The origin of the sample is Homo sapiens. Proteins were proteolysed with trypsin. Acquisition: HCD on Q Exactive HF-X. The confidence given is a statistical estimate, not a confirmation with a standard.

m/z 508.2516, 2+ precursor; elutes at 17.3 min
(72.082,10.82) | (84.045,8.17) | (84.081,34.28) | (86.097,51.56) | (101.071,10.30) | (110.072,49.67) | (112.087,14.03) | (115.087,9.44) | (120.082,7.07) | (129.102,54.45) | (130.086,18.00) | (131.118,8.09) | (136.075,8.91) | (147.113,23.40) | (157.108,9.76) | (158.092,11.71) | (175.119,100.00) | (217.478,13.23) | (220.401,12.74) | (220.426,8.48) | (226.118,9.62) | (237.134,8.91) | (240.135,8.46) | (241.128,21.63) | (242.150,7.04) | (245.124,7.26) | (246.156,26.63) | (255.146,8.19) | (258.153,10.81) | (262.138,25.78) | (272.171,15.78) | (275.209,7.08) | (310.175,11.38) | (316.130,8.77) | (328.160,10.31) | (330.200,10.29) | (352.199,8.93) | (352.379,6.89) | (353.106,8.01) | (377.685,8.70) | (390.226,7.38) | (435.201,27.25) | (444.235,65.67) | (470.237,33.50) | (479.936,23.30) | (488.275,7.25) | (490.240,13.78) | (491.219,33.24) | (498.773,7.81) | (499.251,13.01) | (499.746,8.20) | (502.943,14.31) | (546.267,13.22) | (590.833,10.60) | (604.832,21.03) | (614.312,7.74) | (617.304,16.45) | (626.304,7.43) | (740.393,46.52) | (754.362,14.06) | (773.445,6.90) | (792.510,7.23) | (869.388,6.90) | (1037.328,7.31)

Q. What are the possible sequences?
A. {"RTPDFHDK": "confident, 99%"}

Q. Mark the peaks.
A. {"y1": 147.113, "y2": 262.138, "y4": 546.267, "b2": 258.153, "b4": 470.237, "b5": 617.304, "b6": 754.362, "b6^2+": 377.685, "b7": 869.388, "b7^2+": 435.201, "y1-H2O": 129.102, "y1-NH3": 130.086, "b2-NH3": 241.128, "p-H2O^2+": 499.251, "p-NH3^2+": 499.746, "immonium K-NH3": 84.081, "immonium H": 110.072, "immonium R-NH3": 112.087, "immonium F": 120.082}

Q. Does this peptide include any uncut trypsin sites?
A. 1 altogether: after R1.

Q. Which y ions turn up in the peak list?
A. y1, y2 and y4.